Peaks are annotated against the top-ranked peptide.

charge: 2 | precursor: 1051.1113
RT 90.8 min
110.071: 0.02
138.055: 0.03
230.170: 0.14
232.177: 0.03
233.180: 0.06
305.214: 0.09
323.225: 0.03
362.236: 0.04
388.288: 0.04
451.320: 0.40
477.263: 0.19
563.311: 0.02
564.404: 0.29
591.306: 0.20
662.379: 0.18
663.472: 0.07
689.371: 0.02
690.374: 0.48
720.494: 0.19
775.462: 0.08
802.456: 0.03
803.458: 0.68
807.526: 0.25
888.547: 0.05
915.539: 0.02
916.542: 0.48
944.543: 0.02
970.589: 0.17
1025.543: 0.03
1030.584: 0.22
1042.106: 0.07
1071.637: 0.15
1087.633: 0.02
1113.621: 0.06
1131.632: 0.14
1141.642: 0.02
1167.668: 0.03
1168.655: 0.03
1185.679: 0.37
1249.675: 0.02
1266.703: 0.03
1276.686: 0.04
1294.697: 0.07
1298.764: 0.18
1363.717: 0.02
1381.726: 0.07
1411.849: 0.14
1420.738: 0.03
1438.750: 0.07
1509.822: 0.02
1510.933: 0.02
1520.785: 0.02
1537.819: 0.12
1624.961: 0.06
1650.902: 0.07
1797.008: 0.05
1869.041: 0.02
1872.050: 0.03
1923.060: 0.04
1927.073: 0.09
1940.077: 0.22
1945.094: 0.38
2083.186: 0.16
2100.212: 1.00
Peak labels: tag ion = 305.214, b1 = 362.236, y1 = 451.320, b2 = 477.263, a3 = 563.311, y2 = 564.404, b3 = 591.306, a4 = 662.379, y3 = 663.472, b4 = 690.374, y4 = 720.494, a5 = 775.462, b5 = 803.458, y5 = 807.526, a6 = 888.547, b6 = 916.542, y6 = 970.589, b7 = 1030.584, p-H2O++ = 1042.106, y7 = 1071.637, b8-H2O = 1113.621, b8 = 1131.632, y8-H2O = 1167.668, y8-NH3 = 1168.655, y8 = 1185.679, a9 = 1266.703, b9-H2O = 1276.686, b9 = 1294.697, y9 = 1298.764, b10-H2O = 1363.717, b10 = 1381.726, y10 = 1411.849, b11-H2O = 1420.738, b11 = 1438.750, a12 = 1509.822, b12-NH3 = 1520.785, b12 = 1537.819, y12 = 1624.961, b13 = 1650.902
Matches:
1. [+304.2071]-GDNVLINTYSGVLK[+304.2071]: high
Modifications: a TMTpro tag on the N-terminus and a TMTpro tag on K14 | Chemical formula: C82[13C]14H159N19[15N]4O28 | Mass error: +0.2 ppm | Matched intensity: 70% | Bond coverage: 13 of 13 | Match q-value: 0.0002 | Precursor neutral mass: 2100.208 Da

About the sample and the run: Species of origin: Rattus norvegicus. Digestion of the proteins employed trypsin. The instrument was Q Exactive HF.